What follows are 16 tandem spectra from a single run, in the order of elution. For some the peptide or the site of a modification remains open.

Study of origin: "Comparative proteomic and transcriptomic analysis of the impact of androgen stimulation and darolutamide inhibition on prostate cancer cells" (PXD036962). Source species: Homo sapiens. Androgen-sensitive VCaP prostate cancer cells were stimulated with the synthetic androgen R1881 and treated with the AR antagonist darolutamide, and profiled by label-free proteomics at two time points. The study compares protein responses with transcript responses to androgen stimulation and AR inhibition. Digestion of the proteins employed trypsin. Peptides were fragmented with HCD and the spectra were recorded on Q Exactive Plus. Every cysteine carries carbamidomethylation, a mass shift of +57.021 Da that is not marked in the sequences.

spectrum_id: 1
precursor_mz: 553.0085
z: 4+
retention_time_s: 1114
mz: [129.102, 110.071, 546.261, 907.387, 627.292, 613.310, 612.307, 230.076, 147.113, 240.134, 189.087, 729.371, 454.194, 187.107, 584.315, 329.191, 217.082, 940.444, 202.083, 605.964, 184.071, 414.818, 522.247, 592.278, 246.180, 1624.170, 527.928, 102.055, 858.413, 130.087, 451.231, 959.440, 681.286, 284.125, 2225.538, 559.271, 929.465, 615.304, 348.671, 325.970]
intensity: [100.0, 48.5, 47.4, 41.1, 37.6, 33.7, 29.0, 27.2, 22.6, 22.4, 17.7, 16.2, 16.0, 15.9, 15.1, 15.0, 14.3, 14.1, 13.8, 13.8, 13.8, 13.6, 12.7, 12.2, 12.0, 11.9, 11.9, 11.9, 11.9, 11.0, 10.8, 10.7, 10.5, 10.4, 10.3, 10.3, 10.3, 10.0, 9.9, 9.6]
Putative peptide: NDVSEEKDQKKPENEM(+15.99)SGK picked at isotope +1 (prob. 90%)
Modifications: oxidation on M16
Explained intensity: 44%
Assignments: 129.102 -> y1-18, 907.387 -> y8, 627.292 -> y16(3+), 230.076 -> b2, 147.113 -> y1, 454.194 -> y8(2+), 187.107 -> y2-17, 940.444 -> y16(2+), 202.083 -> a2, 102.055 -> imm E, 130.087 -> y1-17, 959.440 -> b16(2+), 681.286 -> y6, 284.125 -> y5(2+)

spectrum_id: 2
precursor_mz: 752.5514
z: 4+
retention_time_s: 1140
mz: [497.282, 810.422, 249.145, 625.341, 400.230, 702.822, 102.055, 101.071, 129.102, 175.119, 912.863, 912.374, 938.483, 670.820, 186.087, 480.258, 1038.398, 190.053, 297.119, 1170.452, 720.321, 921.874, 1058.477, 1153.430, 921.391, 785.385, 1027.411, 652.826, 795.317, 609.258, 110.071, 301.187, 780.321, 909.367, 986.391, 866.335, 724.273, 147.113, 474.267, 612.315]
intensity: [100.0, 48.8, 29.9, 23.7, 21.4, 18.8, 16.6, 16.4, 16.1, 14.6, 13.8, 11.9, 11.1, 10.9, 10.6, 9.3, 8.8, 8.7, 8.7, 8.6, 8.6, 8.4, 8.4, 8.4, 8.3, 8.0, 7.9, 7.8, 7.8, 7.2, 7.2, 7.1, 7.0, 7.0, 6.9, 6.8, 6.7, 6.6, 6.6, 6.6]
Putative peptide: QAGEAHM(+15.99)AADGETN(+0.98)GSCENSDASSHANAAK picked at isotope +2 (prob. 45%); else QAGEAHM(+15.99)AADGETNGSCEN(+0.98)SDASSHANAAK picked at isotope +2 (prob. 10%); else something unlisted (prob. 45%)
Assignments (top candidate): 102.055 -> imm E, 101.071 -> a1, 129.102 -> y1-18, 1038.398 -> b11-17, 1058.477 -> y11, 785.385 -> y8, 795.317 -> b8-17, 110.071 -> imm H, 866.335 -> b9-17, 724.273 -> b7-17, 147.113 -> y1, 474.267 -> y5

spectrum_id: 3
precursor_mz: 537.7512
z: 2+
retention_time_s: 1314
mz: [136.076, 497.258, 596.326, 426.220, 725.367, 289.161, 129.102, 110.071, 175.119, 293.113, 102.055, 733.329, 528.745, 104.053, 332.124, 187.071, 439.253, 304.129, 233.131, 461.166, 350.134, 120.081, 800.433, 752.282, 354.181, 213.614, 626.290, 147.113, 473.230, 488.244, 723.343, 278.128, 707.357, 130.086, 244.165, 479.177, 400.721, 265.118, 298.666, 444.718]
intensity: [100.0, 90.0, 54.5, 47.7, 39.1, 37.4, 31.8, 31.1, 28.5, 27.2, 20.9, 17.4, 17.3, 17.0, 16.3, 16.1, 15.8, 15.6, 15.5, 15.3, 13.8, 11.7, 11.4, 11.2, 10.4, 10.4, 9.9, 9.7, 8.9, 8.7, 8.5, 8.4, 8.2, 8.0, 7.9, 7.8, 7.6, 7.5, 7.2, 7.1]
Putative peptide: EGYEVAHGGR (prob. 99%)
Modifications: none
Explained intensity: 73%
Assignments: 136.076 -> imm Y, 497.258 -> y5, 596.326 -> y6, 426.220 -> y4, 725.367 -> y7, 289.161 -> y3, 110.071 -> imm H, 175.119 -> y1, 293.113 -> int YE, 102.055 -> a1, 528.745 -> parent-18(2+), 332.124 -> b3-18, 187.071 -> b2, 461.166 -> b4-18, 350.134 -> b3, 354.181 -> y7-18(2+), 473.230 -> y9(2+), 707.357 -> y7-18, 479.177 -> b4, 265.118 -> int YE-28, 298.666 -> y6(2+), 444.718 -> y8(2+)

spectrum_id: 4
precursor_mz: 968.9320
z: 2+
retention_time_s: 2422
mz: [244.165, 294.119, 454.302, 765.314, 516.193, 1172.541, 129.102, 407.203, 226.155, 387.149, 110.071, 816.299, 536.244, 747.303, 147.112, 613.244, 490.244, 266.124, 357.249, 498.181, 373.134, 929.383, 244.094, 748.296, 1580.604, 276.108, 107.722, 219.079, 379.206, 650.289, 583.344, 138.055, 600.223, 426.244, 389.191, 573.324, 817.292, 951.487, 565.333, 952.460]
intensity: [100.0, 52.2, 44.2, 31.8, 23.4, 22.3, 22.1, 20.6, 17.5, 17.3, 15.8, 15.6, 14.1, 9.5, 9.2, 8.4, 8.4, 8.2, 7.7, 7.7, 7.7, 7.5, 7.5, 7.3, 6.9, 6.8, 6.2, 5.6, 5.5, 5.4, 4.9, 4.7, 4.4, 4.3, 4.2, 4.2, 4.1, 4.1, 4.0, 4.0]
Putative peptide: (+27.99)-QHLENDPGSNEDTDIPK (prob. 90%)
Modifications: formylation on the N-terminus
Explained intensity: 66%
Assignments: 244.165 -> y2, 294.119 -> b2, 765.314 -> b6, 1172.541 -> y11, 129.102 -> y1-18, 407.203 -> b3, 226.155 -> y2-18, 110.071 -> imm H, 536.244 -> b4, 747.303 -> b6-18, 147.112 -> y1, 266.124 -> a2, 357.249 -> y3, 244.094 -> int EN, 1580.604 -> b14, 276.108 -> b2-18, 379.206 -> a3, 650.289 -> b5, 600.223 -> int PGSNED, 389.191 -> b3-18, 573.324 -> y5

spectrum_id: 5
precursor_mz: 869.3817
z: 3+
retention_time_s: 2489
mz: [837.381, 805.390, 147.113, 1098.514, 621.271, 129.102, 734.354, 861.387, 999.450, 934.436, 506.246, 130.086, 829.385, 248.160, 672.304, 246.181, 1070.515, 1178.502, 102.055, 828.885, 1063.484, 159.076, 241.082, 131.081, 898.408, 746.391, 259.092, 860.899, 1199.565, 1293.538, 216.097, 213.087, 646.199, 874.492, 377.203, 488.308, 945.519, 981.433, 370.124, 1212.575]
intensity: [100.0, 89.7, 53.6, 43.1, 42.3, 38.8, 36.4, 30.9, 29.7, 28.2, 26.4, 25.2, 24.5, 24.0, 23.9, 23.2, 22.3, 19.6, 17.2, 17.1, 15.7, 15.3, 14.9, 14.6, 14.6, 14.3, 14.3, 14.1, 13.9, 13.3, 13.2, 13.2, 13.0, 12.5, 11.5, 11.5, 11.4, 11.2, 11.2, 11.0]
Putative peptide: ASN(+0.98)GNARPETVTNDDEEALDEETK (prob. 85%); else ASNGN(+0.98)ARPETVTNDDEEALDEETK (prob. 10%)
Modifications: deamidation on N3
Explained intensity: 69%
Assignments (top candidate): 805.390 -> y7, 147.113 -> y1, 1098.514 -> b11, 621.271 -> y5, 129.102 -> y1-18, 734.354 -> y6, 999.450 -> b10, 934.436 -> y8, 506.246 -> y4, 130.086 -> y1-17, 248.160 -> y2, 672.304 -> b7, 1070.515 -> a11, 1178.502 -> y10, 102.055 -> imm E, 1063.484 -> y9, 159.076 -> b2, 241.082 -> int EE-18, 131.081 -> a2, 898.408 -> b9, 259.092 -> int EE, 1199.565 -> b12, 1293.538 -> y11, 216.097 -> int TN, 377.203 -> y3, 981.433 -> b10-18

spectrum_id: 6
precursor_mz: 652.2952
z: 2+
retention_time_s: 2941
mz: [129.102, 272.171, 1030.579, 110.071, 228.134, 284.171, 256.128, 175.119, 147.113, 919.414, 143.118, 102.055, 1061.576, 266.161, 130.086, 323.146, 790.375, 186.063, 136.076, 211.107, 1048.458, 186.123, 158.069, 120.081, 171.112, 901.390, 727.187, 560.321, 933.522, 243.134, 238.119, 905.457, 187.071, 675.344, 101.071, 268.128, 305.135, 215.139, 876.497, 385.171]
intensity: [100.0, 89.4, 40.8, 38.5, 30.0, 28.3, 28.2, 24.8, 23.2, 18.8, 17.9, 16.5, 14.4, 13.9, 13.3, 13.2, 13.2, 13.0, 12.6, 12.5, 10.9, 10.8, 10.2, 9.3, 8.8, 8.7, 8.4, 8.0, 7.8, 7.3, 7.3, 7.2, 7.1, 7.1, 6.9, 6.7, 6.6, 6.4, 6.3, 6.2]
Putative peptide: (+27.99)-NLEEDDYLHK (prob. 85%); else something unlisted (prob. 15%)
Modifications: formylation on the N-terminus
Explained intensity: 52%
Assignments: 129.102 -> y1-18, 110.071 -> imm H, 228.134 -> a2, 284.171 -> y2, 256.128 -> b2, 147.113 -> y1, 919.414 -> y7, 102.055 -> imm E, 266.161 -> y2-18, 130.086 -> y1-17, 790.375 -> y6, 136.076 -> imm Y, 1048.458 -> y8, 560.321 -> y4, 238.119 -> b2-18, 675.344 -> y5, 385.171 -> b3

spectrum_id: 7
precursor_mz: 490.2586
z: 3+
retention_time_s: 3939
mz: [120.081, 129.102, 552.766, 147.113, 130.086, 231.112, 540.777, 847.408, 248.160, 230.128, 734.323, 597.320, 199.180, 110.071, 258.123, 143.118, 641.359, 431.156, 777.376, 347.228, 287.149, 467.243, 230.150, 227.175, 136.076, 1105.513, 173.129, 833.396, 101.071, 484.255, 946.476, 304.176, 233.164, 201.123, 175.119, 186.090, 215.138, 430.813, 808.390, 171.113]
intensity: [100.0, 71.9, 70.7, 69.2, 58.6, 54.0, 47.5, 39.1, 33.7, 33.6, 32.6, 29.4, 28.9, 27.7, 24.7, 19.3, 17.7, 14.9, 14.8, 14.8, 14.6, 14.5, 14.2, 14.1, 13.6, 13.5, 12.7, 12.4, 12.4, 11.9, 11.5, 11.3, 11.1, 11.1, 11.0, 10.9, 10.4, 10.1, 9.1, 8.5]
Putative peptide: QFLFRPW(+31.99)DVTK (prob. 85%); else something unlisted (prob. 15%)
Modifications: dioxidation on W7
Explained intensity: 63%
Assignments: 120.081 -> imm F, 129.102 -> y1-18, 552.766 -> b8-18(2+), 147.113 -> y1, 130.086 -> y1-17, 540.777 -> y8(2+), 248.160 -> y2, 597.320 -> y9(2+), 258.123 -> b2-18, 431.156 -> int PW(+31.99)D, 777.376 -> y6, 347.228 -> y3, 467.243 -> y7(2+), 230.150 -> y2-18, 1105.513 -> b8-17, 173.129 -> int VT-28, 101.071 -> a1, 484.255 -> parent-18(3+), 304.176 -> int FR, 201.123 -> int VT

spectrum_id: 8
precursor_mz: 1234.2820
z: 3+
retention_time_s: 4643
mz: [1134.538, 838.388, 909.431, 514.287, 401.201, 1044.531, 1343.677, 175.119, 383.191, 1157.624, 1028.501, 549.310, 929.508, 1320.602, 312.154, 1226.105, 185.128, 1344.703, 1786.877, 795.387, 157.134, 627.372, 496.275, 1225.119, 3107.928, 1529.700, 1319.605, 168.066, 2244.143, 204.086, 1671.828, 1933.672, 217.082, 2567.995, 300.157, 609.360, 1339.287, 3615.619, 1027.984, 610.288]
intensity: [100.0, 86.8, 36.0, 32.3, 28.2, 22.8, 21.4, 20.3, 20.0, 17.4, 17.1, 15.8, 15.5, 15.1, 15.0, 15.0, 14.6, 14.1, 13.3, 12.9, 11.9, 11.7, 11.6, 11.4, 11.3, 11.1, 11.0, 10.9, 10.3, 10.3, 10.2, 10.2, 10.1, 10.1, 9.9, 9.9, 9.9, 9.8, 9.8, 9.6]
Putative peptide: ALDTLIQSGPALSHLVSQTTAQM(+15.99)GQPQAPMGSYQR picked at isotope +2 (prob. 65%); else ALDTLIQSGPALSHLVSQTTAQM(+15.99)GQ(+0.98)PQAPMGSYQR picked at isotope +1 (prob. 15%); else something unlisted (prob. 20%)
Assignments (top candidate): 1134.538 -> y10, 838.388 -> y7, 909.431 -> y8, 514.287 -> b5, 401.201 -> b4, 175.119 -> y1, 383.191 -> b4-18, 1320.602 -> y12 M+1, 185.128 -> b2, 157.134 -> a2, 627.372 -> b6, 496.275 -> b5-18, 1319.605 -> y12, 217.082 -> int DT, 300.157 -> b3, 609.360 -> b6-18, 610.288 -> y5

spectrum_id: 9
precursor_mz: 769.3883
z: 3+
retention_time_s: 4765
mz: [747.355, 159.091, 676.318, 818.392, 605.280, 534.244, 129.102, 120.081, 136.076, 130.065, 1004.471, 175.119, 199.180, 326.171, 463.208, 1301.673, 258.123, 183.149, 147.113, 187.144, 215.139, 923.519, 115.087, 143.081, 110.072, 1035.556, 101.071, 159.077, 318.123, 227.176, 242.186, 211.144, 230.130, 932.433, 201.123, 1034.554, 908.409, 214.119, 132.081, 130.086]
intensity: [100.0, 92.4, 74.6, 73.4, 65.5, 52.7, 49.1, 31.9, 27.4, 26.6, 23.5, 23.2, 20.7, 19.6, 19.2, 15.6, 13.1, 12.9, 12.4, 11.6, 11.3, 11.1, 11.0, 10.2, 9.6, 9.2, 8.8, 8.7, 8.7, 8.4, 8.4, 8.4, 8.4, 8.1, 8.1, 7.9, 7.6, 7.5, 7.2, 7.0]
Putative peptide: IKLENPLDYGSAWAAAAAQCR picked at isotope +1 (prob. 98%)
Modifications: only the fixed ones
Explained intensity: 75%
Assignments: 747.355 -> y7, 159.091 -> imm W, 676.318 -> y6, 818.392 -> y8, 605.280 -> y5, 534.244 -> y4, 136.076 -> imm Y, 1004.471 -> y9, 175.119 -> y1, 326.171 -> int PLD, 463.208 -> y3, 1301.673 -> b12, 258.123 -> int AW, 183.149 -> int PL-28, 923.519 -> b8, 115.087 -> int AA-28, 143.081 -> int AA, 101.071 -> imm Q, 159.077 -> int SA, 318.123 -> y2-17, 242.186 -> b2, 211.144 -> int PL, 230.130 -> int AW-28, 214.119 -> int AAA

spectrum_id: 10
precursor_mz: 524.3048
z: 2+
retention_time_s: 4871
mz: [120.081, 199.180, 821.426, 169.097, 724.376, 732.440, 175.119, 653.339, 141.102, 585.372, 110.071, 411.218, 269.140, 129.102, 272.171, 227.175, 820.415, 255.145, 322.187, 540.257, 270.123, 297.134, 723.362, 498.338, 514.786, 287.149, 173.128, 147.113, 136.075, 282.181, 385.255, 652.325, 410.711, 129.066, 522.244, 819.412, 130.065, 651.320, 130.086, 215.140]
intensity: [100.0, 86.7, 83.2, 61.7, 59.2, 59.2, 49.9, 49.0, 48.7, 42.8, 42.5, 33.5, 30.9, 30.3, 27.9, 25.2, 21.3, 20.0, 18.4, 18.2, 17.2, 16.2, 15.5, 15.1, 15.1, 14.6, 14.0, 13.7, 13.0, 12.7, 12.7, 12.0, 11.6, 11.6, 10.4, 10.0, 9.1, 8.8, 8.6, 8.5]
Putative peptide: IIPAIW(+31.99)FR (prob. 90%)
Modifications: dioxidation on W6
Explained intensity: 57%
Assignments: 120.081 -> imm F, 199.180 -> a2, 821.426 -> y6, 169.097 -> int PA, 724.376 -> y5, 175.119 -> y1, 653.339 -> y4, 141.102 -> int PA-28, 411.218 -> y6(2+), 227.175 -> b2, 322.187 -> y2, 540.257 -> y3, 282.181 -> int IPA, 522.244 -> y3-18

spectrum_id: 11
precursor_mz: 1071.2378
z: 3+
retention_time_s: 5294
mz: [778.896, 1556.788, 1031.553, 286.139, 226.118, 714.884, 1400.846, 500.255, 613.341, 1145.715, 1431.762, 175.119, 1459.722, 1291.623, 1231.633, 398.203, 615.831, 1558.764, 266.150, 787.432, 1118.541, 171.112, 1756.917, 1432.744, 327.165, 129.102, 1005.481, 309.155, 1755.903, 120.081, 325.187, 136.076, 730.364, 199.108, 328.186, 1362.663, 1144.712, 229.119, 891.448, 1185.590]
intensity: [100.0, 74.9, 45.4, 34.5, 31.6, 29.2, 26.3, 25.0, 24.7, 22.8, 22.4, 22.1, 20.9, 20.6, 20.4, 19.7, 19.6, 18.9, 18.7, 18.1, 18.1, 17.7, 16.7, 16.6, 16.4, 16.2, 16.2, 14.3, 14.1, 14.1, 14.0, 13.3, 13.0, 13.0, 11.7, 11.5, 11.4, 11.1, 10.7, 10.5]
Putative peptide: TPPPPSPLPFPTQAILPPAPSSYFSHPTIR picked at isotope +1 (prob. 85%); else something unlisted (prob. 15%)
Modifications: none
Explained intensity: 51%
Assignments: 778.896 -> y14(2+), 1556.788 -> y14, 1031.553 -> b10, 175.119 -> y1, 1459.722 -> y13, 1291.623 -> y11, 398.203 -> int PTQA, 266.150 -> int PPA, 787.432 -> b8, 171.112 -> a2, 327.165 -> int PTQ, 309.155 -> int PTQ-18, 120.081 -> imm F, 136.076 -> imm Y, 730.364 -> y13(2+), 199.108 -> b2, 1362.663 -> y12

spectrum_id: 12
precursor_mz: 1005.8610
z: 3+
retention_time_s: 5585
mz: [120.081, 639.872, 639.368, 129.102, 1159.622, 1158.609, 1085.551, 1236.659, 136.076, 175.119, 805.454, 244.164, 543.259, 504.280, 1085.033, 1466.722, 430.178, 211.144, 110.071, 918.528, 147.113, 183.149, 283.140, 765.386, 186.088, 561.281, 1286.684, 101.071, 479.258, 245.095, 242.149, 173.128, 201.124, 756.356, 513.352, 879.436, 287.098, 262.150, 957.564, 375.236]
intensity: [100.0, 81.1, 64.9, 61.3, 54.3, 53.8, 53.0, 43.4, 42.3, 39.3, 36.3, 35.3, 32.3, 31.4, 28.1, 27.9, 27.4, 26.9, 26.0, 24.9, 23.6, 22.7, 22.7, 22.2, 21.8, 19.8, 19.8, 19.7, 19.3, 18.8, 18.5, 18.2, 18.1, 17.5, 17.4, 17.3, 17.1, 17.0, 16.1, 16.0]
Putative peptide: M(+15.99)PGQLPILEGEVFDSVKPGLSAFVDQPK picked at isotope +1 (prob. 60%); else something unlisted (prob. 40%)
Assignments: 120.081 -> imm F, 129.102 -> y1-18, 1159.622 -> y11 M+1, 1158.609 -> y11, 1236.659 -> y23(2+), 244.164 -> y2, 543.259 -> b5, 430.178 -> b4, 147.113 -> y1, 283.140 -> int PGQ, 101.071 -> imm Q, 479.258 -> b5-64, 245.095 -> b2

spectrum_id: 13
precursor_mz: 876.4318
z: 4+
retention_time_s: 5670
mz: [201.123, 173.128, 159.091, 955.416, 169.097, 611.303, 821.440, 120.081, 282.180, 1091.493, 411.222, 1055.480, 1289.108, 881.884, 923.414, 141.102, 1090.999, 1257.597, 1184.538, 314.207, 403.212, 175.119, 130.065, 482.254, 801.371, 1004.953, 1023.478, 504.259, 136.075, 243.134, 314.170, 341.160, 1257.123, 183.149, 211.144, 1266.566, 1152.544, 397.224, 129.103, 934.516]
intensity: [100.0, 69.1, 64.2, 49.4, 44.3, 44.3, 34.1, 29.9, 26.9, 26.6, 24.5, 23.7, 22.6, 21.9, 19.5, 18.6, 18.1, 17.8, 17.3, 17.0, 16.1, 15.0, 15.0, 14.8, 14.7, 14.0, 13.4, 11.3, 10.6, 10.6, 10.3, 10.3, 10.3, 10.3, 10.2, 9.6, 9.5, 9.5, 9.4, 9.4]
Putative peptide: SLLPALEAEPLWATVFGSQSHHEVTM(+15.99)SYPMR picked at isotope +2 (prob. 90%)
Modifications: oxidation on M26
Explained intensity: 81%
Assignments: 201.123 -> b2, 173.128 -> a2, 159.091 -> imm W, 955.416 -> y16(2+), 169.097 -> int PA, 611.303 -> int PALEAE, 120.081 -> imm F, 282.180 -> int LPA, 1091.493 -> y19(2+) M+1, 411.222 -> int PALE, 1055.480 -> y18(2+), 1289.108 -> y22(2+), 881.884 -> y15(2+), 923.414 -> y16-64(2+), 141.102 -> int PA-28, 1090.999 -> y19(2+), 314.207 -> b3, 403.212 -> y3, 175.119 -> y1, 1004.953 -> y17(2+), 1023.478 -> y18-64(2+), 136.075 -> imm Y, 243.134 -> int LE, 314.170 -> int ALE, 183.149 -> int LP-28, 211.144 -> int LP, 1266.566 -> y10, 397.224 -> int PLW

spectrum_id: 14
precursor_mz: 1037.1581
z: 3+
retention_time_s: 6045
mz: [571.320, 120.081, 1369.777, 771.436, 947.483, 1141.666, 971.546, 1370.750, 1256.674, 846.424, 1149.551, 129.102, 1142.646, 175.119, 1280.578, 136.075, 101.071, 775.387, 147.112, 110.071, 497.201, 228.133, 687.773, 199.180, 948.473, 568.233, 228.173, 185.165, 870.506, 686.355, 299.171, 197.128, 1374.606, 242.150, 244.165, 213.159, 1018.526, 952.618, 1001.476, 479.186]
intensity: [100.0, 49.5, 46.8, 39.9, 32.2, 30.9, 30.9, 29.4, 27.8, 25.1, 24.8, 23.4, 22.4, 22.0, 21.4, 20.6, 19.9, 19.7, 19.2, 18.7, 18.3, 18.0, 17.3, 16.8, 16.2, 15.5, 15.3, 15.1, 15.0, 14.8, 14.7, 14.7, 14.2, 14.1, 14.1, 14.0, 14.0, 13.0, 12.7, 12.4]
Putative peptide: KAM(+15.99)EEFFSDSGELVQIMMATANENLSAK picked at isotope +2 (prob. 85%); else something unlisted (prob. 15%)
Modifications: oxidation on M3
Explained intensity: 32%
Assignments: 120.081 -> imm F, 947.483 -> y9, 846.424 -> y8, 1149.551 -> y11, 129.102 -> y1-18, 1280.578 -> y12, 101.071 -> imm Q, 775.387 -> y7, 147.112 -> y1, 497.201 -> int FFSD, 687.773 -> b12(2+), 1018.526 -> y10, 1001.476 -> y10-17

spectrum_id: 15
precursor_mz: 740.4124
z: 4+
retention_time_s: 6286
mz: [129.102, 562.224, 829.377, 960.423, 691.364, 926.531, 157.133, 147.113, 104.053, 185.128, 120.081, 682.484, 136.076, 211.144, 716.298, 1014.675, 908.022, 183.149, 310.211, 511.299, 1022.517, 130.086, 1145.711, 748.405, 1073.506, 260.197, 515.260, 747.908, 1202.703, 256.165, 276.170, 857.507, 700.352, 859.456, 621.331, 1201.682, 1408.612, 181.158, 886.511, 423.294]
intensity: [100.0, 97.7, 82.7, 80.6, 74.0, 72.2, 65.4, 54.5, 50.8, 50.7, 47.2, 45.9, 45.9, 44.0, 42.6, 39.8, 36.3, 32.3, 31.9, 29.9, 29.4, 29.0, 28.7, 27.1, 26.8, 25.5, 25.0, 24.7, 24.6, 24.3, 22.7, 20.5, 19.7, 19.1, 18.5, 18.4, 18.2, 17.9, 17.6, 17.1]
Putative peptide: DALENHLHVIVGTLIPLVYEQVEVQK picked at isotope +2 (prob. 90%)
Modifications: none
Explained intensity: 34%
Assignments: 129.102 -> y1-18, 691.364 -> b13-18(2+), 147.113 -> y1, 136.076 -> imm Y, 908.022 -> y16(2+), 310.211 -> int PLV, 1022.517 -> y8, 130.086 -> y1-17, 748.405 -> b14-17(2+), 515.260 -> b9(2+), 747.908 -> b14-18(2+), 859.456 -> y7, 621.331 -> b11(2+), 886.511 -> y23(3+)

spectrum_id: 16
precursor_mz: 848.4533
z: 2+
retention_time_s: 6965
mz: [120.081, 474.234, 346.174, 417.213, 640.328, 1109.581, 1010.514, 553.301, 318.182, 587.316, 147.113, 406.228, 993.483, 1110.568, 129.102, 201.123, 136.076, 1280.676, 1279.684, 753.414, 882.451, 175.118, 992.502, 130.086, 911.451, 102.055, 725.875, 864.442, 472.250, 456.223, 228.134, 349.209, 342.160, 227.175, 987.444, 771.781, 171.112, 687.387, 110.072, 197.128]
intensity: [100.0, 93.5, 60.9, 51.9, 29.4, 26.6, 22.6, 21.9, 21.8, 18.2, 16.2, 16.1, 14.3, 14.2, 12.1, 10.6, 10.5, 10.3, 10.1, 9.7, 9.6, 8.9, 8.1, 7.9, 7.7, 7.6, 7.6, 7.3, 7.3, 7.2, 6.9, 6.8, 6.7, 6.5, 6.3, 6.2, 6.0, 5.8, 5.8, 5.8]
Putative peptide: (+27.99)-LGFAGLVQEISFGTTK (prob. 85%); else something unlisted (prob. 15%)
Modifications: formylation on the N-terminus
Explained intensity: 85%
Assignments: 120.081 -> imm F, 474.234 -> b5, 346.174 -> b3, 417.213 -> b4, 640.328 -> y6, 1109.581 -> y10, 1010.514 -> y9, 553.301 -> y5, 318.182 -> a3, 587.316 -> b6, 147.113 -> y1, 406.228 -> y4, 993.483 -> y9-17, 129.102 -> y1-18, 201.123 -> int IS, 1279.684 -> y12, 753.414 -> y7, 882.451 -> y8, 992.502 -> y9-18, 130.086 -> y1-17, 102.055 -> imm E, 864.442 -> y8-18, 456.223 -> b5-18, 228.134 -> int VQ, 349.209 -> y3, 171.112 -> a2